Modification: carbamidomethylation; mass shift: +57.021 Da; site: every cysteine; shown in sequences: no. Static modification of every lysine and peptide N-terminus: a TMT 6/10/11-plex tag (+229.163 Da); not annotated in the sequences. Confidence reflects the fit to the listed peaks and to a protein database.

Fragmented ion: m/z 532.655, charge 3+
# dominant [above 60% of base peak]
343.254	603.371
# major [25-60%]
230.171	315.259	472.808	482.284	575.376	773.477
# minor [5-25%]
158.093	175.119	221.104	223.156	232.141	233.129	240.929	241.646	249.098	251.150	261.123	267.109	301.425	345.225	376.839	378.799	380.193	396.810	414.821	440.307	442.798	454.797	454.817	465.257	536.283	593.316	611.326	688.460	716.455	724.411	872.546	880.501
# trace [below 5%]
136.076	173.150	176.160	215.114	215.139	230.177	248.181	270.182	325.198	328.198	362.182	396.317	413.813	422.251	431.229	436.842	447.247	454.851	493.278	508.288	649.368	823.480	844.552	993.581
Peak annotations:
175.119: y1 +R
232.141: y2 +G
345.225: y3 +I
482.284: y4 +H
241.646: y4^2+
611.326: y5 +E
724.411: y6 +L
823.480: y7 +V
880.501: y8 +G
993.581: y9 +I
343.254: b1 +L
440.307: b2 +P
603.371: b3 +Y
716.455: b4 +I
773.477: b5 +G
872.546: b6 +V
158.093: y1-NH3
215.114: y2-NH3
328.198: y3-NH3
465.257: y4-NH3
593.316: y5-H2O
315.259: a1
575.376: a3
688.460: a4
844.552: a6
223.156: internal HI-CO
233.129: internal PY-CO
249.098: internal EH-H2O
251.150: internal HI
261.123: internal PY
267.109: internal EH
270.182: internal IGV
362.182: internal LEH-H2O
380.193: internal LEH
431.229: internal PYIG
493.278: internal LEHI
136.076: immonium Y
230.171: intact tag
Candidates: {"LPYIGVLEHIGR": "near certain"}
Mods: only the fixed ones
Chemical formula: C72[13C]4H123N18[15N]O18
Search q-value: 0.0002
From protein: SLIT and NTRK-like protein 4 (Slitrk4, Q810B8)
Position in protein: 193-204
Organism: Mus musculus

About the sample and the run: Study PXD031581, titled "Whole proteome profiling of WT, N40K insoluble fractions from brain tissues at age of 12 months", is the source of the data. organism=Mus musculus. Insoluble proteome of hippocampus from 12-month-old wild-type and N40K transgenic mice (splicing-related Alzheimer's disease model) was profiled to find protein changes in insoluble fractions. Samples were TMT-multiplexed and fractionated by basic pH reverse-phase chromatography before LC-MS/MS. Recorded for this sample: run type: fraction series; material: hippocampus; time: 12 months of age; extract: RIPA-insoluble fraction (8 M urea, 2% SDS); tmt mix: wild type and N40K transgenic; fraction: 35. Proteolysis was carried out with trypsin. Recorded with HCD fragmentation (instrument: Q Exactive HF).